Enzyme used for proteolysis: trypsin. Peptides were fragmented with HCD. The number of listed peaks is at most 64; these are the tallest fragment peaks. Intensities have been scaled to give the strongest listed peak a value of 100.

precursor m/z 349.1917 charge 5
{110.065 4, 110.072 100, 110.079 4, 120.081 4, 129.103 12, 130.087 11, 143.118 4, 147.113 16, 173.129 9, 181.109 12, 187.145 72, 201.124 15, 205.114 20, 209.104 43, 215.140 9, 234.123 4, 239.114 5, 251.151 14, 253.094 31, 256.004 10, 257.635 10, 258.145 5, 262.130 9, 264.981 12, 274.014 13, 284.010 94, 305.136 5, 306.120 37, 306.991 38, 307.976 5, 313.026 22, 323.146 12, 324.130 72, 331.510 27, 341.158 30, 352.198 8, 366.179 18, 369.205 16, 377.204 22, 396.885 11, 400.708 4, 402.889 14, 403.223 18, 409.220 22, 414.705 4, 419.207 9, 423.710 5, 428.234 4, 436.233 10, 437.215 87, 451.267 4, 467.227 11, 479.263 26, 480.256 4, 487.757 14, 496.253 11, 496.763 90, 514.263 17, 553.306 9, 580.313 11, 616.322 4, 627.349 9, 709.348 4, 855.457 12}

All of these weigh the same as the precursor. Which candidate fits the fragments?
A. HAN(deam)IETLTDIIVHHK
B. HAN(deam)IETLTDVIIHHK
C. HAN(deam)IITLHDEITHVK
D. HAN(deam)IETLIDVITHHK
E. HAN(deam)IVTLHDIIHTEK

HAN(deam)IVTLHDIIHTEK, choice E. Series b and y, matched ions: 4 for A, 4 for B, 4 for C, 4 for D and 15 for E.

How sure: 0.99
Peak annotations: 110.072 Imm-H, 496.763 y8++, 437.215 b4, 187.145 TL-CO internal, 324.130 b3, 209.104 b2, 306.120 b3-H2O, 253.094 HD internal, 331.510 y8+++, 479.263 LHDI internal, 409.220 a4, 377.204 y3, 403.223 y10+++ M+1, 366.179 LHD internal, 514.263 y4, 369.205 y9+++, 147.113 y1, 201.124 VT internal, 402.889 y10+++, 487.757 y8-H2O++, 251.151 LH internal, 855.457 y7, 129.103 y1-H2O, 181.109 a2, 130.087 y1-NH3, 496.253 y4-H2O, 467.227 TLHD internal, 257.635 y4++, 419.207 b4-H2O, 553.306 y9++, 627.349 y5, 215.140 TL internal, 173.129 VT-CO internal, 352.198 TLH internal, 258.145 y2-H2O, 239.114 HT internal, 451.267 VTLH internal, 428.234 y7++